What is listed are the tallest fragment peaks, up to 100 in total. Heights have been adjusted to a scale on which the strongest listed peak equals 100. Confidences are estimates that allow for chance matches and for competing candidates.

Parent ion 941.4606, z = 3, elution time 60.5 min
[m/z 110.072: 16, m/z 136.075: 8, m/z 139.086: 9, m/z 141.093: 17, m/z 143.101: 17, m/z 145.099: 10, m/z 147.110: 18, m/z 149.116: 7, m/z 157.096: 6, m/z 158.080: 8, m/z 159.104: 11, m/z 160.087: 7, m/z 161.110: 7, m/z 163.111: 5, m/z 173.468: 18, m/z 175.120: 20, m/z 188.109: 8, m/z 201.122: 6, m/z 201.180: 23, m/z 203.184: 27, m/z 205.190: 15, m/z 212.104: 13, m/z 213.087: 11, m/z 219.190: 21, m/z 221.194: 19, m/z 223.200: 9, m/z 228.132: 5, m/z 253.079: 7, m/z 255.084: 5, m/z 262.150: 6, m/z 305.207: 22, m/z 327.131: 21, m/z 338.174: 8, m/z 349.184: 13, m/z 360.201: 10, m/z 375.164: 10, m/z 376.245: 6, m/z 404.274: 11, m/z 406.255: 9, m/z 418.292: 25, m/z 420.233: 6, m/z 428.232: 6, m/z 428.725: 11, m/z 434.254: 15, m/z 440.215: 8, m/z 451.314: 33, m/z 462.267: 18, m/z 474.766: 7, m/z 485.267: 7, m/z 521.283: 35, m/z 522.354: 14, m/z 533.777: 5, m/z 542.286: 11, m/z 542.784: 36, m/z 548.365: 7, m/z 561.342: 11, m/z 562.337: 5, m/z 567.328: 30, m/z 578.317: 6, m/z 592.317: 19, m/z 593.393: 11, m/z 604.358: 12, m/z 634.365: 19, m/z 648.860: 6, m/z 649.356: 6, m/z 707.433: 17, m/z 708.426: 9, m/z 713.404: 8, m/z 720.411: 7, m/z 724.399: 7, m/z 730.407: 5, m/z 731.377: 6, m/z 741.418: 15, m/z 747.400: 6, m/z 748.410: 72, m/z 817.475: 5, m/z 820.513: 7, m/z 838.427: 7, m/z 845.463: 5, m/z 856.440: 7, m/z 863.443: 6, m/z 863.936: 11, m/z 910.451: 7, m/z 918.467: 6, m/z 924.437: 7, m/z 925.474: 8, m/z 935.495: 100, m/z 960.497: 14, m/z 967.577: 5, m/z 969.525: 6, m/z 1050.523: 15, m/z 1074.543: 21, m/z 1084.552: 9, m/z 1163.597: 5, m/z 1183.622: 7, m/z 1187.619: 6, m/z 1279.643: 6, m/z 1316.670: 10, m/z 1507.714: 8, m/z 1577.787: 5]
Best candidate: (itraq8)-TDLNPDNLQGGDDLDPNYVLSSR, probability 0.99
Chemical formula: C112[13C]7H188N33[15N]O45; Bonds covered: 19 of 22; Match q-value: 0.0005; Measured neutral mass: 2821.360 Da; Residues the ladder does not order: G10-D13
Peak annotations:
Y immonium	136.075
y1	175.120
y2	262.150
internal NPD	327.131
y3	349.184
internal PNY	375.164
b1	406.255
internal DLNP	440.215
y4	462.267
b2	521.283
y5	561.342
b3	634.365
y6	724.399
b4-18	730.407
b4-17	731.377
b4	748.410
a5	817.475
y7	838.427
b5	845.463
y8-17	918.467
y8	935.495
b6	960.497
y9	1050.523
b7	1074.543
y10	1163.597
b8	1187.619
y14	1507.714
Likely co-fragmented peptide: (itraq8)-LGEHNIDVLEGNEQFINAAK(itraq8) (3+), giving y1 451.314, y2 522.354, y3 593.393, b3 604.358, y4 707.433, b4 741.418, y5 820.513

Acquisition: The sample under study is from Sus scrofa domesticus. Weaned piglets were fed a control diet (1.31% lysine), a lysine-deficient diet (0.83%), or a lysine-deficient diet followed by rescue with the control level, to test whether satellite cells and the mTORC1 pathway mediate lysine-driven muscle growth. Longissimus dorsi muscle from day 28 was analysed by 8-plex iTRAQ proteomics, with the three diet groups multiplexed in each run. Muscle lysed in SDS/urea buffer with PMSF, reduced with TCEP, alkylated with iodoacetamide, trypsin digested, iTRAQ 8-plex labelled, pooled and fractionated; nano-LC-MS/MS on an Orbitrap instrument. The sample: run type: fraction series; strain: Duroc x Landrace x Large White crossbred; material: longissimus dorsi skeletal muscle; multiplexed diets: control (1.31% lysine), lysine deficiency (0.83% lysine), lysine rescue, pooled reference; fraction: 10. enzyme=trypsin. Instrument and fragmentation method: Orbitrap Fusion, HCD.